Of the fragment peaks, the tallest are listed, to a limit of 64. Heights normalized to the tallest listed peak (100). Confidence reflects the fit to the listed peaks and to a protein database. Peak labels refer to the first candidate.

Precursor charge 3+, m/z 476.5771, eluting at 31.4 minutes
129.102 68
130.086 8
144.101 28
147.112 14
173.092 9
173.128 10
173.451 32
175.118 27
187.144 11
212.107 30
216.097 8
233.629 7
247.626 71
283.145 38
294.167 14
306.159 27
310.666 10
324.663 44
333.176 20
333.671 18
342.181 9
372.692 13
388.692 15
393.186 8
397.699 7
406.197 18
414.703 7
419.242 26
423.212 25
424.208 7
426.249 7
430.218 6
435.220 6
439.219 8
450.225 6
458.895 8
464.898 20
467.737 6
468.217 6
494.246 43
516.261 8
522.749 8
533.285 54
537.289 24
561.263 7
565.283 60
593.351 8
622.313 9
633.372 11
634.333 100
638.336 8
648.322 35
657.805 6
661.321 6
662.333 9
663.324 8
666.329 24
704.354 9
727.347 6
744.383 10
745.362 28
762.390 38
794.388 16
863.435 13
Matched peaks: 173.092 -> AT internal | 175.118 -> y1+ | 212.107 -> b3++ | 216.097 -> TN internal | 247.626 -> b4++ | 283.145 -> b5++ | 294.167 -> b2+ | 306.159 -> y2+ | 324.663 -> b6-H2O++ | 333.671 -> b6++ | 372.692 -> y6-H2O++ | 388.692 -> b7-H2O++ | 397.699 -> b7++ | 419.242 -> y3+ | 423.212 -> b3+ | 439.219 -> b8-H2O++ | 467.737 -> y8++ | 494.246 -> b4+ | 516.261 -> y4-NH3+ | 533.285 -> y4+ | 537.289 -> a5+ | 565.283 -> b5+ | 634.333 -> y5+ | 638.336 -> a6+ | 648.322 -> b6-H2O+ | 666.329 -> b6+ | 744.383 -> y6-H2O+ | 745.362 -> y6-NH3+ | 762.390 -> y6+ | 794.388 -> b7+ | 863.435 -> y7+
Potential peptides: {"RHEAATQTNIMR": "99%"}
Monoisotopic mass: 1426.7099 Da | Matched intensity: 68% | Bonds covered: 10 of 11 | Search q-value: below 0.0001 | Observed mass: 1426.709 Da | Order taken from the database: R1-H2

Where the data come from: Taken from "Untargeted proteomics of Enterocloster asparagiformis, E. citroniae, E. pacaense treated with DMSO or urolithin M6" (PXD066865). Study of urolithin metabolism by gut Enterocloster species. Cultures of E. asparagiformis, E. citroniae and E. pacaense were treated with urolithin M6 or DMSO vehicle, and untargeted proteomics was used to find proteins induced by the urolithin, leading to a 10-hydroxy urolithin dehydroxylase operon (uxd). Anaerobic cultures treated 4 h with 50 µM urolithin M6 or DMSO; cells pelleted, PBS-washed, sonicated in Tris/NaCl lysis buffer with protease inhibitors; soluble proteins analysed by untargeted LC-MS/MS on an Orbitrap Fusion. Experimental condition: material: cell lysate; treatment: vehicle (DMSO); time: 4 h. Digestion protease: trypsin. Tandem mass spectra were obtained on Orbitrap Fusion.